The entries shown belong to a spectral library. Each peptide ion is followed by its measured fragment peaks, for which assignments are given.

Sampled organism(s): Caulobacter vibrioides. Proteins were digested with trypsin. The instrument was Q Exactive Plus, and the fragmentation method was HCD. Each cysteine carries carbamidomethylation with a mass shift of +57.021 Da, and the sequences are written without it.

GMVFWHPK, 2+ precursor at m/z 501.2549
{70.066, 32} "immonium P"
{72.082, 94} "immonium V"
{84.081, 45} "immonium K-NH3"
{86.097, 100}
{104.054, 6} "immonium M"
{110.072, 32} "immonium H"
{113.071, 68}
{120.081, 20} "immonium F"
{129.102, 45} "y1-H2O+"
{130.086, 18} "y1-NH3+"
{147.113, 18} "y1+"
{161.074, 46} "a2+"
{169.133, 20}
{175.107, 7}
{185.092, 6}
{187.107, 9}
{189.069, 62} "b2+"
{201.124, 6}
{203.103, 7}
{217.136, 8}
{219.148, 7}
{226.155, 5} "y2-H2O+"
{228.714, 7}
{235.119, 6} "int. HP"
{244.165, 38} "y2+"
{254.150, 6}
{288.136, 9} "b3+"
{308.574, 6}
{308.608, 6}
{324.146, 16} "int. WH"
{372.289, 15}
{381.224, 15} "y3+"
{471.215, 29} "int. FWH"
{567.300, 9} "y4+"
{570.818, 7}
{628.330, 17}
{675.369, 6}
{714.377, 29} "y5+"
{800.482, 9}
{813.436, 9} "y6+"
How sure: near certain, 99%

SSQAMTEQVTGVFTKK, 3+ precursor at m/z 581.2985
{129.066, 44}
{129.102, 50} "y1-H2O+"
{133.086, 13}
{136.076, 100}
{147.076, 58} "a2+"
{147.113, 13} "y1+"
{170.037, 13}
{175.072, 24} "b2+"
{175.089, 12}
{175.119, 45}
{199.108, 28}
{201.122, 13} "int. VT"
{227.103, 45}
{230.150, 15} "int. TK"
{231.098, 18} "int. TE"
{374.166, 13} "b4+"
{376.256, 23} "y3+"
{405.213, 13} "int. TGVF"
{549.792, 17}
{679.413, 25} "y6+"
{720.382, 24} "y13++"
{772.431, 19}
{780.458, 100} "y7+"
{879.533, 18} "y8+"
{935.482, 25}
{1007.596, 18} "y9+"
How sure: near certain, 99%